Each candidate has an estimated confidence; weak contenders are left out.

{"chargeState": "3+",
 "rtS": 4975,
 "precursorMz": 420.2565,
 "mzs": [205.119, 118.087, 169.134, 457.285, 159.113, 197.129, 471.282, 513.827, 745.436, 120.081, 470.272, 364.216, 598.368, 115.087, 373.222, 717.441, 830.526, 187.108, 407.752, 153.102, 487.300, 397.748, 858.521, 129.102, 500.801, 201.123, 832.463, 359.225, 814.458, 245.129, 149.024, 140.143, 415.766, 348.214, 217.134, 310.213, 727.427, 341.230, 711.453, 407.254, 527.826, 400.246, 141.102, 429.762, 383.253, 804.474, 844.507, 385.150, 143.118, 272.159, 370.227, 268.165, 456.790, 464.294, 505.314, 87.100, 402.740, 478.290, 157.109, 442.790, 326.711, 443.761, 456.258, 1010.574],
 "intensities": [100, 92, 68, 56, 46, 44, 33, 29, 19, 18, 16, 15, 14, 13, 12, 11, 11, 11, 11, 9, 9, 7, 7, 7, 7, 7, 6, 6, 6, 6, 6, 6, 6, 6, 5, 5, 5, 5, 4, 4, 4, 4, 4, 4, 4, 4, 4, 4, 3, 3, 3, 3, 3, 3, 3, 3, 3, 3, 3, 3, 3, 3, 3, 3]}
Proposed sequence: RLAEKFPVISV
Probability: 99%
Modified residues: none; Calculated mass: 1257.7445 Da; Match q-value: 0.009; Measured neutral mass: 1257.748 Da; Order not shown by the fragments: R1-A3, P7-V8
Ions assigned: 118.087: y1, 120.081: immonium F, 169.134: int PV-CO, 187.108: y2-H2O, 197.129: int PV, 201.123: int IS, 205.119: y2, 217.134: int FP-CO, 245.129: int FP, 310.213: int PVI, 341.230: b3, 364.216: b6-H2O 2+, 373.222: b6 2+, 457.285: int FPVI, 470.272: b4, 471.282: b8 2+, 527.826: b9 2+, 598.368: b5, 717.441: a6, 727.427: b6-H2O, 745.436: b6

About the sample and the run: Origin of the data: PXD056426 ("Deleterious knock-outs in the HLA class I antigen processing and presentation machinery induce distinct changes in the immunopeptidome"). Organism: Homo sapiens. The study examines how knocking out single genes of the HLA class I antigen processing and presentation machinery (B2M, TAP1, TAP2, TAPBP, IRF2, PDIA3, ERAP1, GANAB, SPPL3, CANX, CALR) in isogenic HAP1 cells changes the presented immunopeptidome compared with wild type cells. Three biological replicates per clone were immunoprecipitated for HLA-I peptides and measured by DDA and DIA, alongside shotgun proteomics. Sample conditions: strain: HAP1; material: cultured cells; extract: HLA class I immunopeptides (W6/32 immunoprecipitation). The peptides were not produced by a protease digestion step. The instrument in this experiment was Q Exactive HF; ions were fragmented by HCD.